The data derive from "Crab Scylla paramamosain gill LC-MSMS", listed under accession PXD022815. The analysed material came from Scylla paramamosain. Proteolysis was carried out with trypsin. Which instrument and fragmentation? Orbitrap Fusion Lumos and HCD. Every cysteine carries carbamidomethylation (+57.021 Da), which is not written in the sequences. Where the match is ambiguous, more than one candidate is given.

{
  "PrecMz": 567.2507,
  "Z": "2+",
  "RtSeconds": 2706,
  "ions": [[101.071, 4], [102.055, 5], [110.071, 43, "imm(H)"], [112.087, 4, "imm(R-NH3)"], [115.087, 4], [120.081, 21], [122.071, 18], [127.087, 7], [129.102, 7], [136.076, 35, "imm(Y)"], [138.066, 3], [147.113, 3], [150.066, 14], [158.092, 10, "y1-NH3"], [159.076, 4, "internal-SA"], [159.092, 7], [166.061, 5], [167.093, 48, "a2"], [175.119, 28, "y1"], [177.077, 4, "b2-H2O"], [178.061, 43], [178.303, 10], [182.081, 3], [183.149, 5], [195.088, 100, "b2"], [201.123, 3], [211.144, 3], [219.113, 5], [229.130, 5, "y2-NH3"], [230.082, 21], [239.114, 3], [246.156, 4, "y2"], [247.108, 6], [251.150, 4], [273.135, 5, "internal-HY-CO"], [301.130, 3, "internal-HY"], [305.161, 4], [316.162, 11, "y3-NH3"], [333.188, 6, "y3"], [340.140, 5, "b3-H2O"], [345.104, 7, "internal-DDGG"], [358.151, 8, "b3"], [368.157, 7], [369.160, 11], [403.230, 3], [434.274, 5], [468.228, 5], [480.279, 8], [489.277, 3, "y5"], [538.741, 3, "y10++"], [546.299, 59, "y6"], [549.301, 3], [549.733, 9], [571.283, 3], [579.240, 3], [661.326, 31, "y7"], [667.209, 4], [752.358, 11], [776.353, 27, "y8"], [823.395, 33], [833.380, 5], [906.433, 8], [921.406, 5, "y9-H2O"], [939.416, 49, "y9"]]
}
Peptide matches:
* GHYDDGGVSAR: confident, 99%
Modified residues: none
Molecular formula: C46H68N16O18
Monoisotopic mass: 1132.4897 Da
Bond coverage: 9 of 10
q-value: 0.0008
Neutral mass: 1132.487 Da
Peptide ends: one end was not made by the enzyme